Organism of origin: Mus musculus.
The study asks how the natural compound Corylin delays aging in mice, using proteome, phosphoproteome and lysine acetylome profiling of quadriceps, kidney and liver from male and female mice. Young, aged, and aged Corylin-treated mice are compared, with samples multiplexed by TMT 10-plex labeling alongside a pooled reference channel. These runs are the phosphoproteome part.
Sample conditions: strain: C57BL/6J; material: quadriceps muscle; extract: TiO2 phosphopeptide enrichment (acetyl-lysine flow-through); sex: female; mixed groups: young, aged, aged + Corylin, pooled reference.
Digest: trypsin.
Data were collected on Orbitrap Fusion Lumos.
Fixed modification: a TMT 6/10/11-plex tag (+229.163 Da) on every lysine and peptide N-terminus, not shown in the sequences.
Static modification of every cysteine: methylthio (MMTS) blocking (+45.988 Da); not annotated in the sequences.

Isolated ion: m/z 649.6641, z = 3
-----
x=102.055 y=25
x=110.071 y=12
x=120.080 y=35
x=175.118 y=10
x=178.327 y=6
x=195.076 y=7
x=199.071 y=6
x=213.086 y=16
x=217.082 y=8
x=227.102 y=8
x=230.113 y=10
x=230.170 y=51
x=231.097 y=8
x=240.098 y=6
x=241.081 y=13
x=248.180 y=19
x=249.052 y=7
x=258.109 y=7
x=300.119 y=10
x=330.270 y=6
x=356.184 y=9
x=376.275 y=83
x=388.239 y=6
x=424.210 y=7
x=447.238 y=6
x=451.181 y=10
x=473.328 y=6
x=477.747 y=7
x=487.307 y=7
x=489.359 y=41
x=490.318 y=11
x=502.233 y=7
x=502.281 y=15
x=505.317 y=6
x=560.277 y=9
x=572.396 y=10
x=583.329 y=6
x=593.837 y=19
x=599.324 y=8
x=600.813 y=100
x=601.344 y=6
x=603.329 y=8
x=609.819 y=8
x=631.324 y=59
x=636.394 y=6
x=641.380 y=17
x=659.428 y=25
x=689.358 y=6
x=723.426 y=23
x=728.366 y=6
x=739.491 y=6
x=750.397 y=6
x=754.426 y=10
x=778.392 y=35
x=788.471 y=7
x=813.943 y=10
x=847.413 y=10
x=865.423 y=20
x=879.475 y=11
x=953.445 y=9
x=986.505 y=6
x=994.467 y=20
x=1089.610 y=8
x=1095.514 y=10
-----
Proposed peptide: SANEFSETESM(ox)LK
Reliability: 0.99
Calculated monoisotopic mass: 1945.9709 Da | Protein match: Leukotriene A-4 hydrolase (Lta4h, P24527) | Position in protein: 231-243 | Precursor neutral mass: 1945.970 Da
Marked peaks:
-----
x=102.055 y=25 [Imm-E]
x=110.071 y=12 [?]
x=120.080 y=35 [Imm-F]
x=175.118 y=10 [?]
x=178.327 y=6 [?]
x=195.076 y=7 [?]
x=199.071 y=6 [?]
x=213.086 y=16 [?]
x=217.082 y=8 [?]
x=227.102 y=8 [?]
x=230.113 y=10 [?]
x=230.170 y=51 [tag ion]
x=231.097 y=8 [?]
x=240.098 y=6 [?]
x=241.081 y=13 [?]
x=248.180 y=19 [?]
x=249.052 y=7 [?]
x=258.109 y=7 [?]
x=300.119 y=10 [?]
x=330.270 y=6 [?]
x=356.184 y=9 [?]
x=376.275 y=83 [y1]
x=388.239 y=6 [b2]
x=424.210 y=7 [?]
x=447.238 y=6 [?]
x=451.181 y=10 [?]
x=473.328 y=6 [?]
x=477.747 y=7 [?]
x=487.307 y=7 [?]
x=489.359 y=41 [y2]
x=490.318 y=11 [?]
x=502.233 y=7 [?]
x=502.281 y=15 [b3]
x=505.317 y=6 [?]
x=560.277 y=9 [?]
x=572.396 y=10 [y3-CH4SO]
x=583.329 y=6 [?]
x=593.837 y=19 [?]
x=599.324 y=8 [?]
x=600.813 y=100 [?]
x=601.344 y=6 [?]
x=603.329 y=8 [a4]
x=609.819 y=8 [?]
x=631.324 y=59 [b4]
x=636.394 y=6 [y3]
x=641.380 y=17 [?]
x=659.428 y=25 [y4-CH4SO]
x=689.358 y=6 [?]
x=723.426 y=23 [y4]
x=728.366 y=6 [?]
x=739.491 y=6 [?]
x=750.397 y=6 [a5]
x=754.426 y=10 [?]
x=778.392 y=35 [b5]
x=788.471 y=7 [y5-CH4SO]
x=813.943 y=10 [?]
x=847.413 y=10 [b6-H2O]
x=865.423 y=20 [b6]
x=879.475 y=11 [?]
x=953.445 y=9 [?]
x=986.505 y=6 [?]
x=994.467 y=20 [b7]
x=1089.610 y=8 [?]
x=1095.514 y=10 [b8]
-----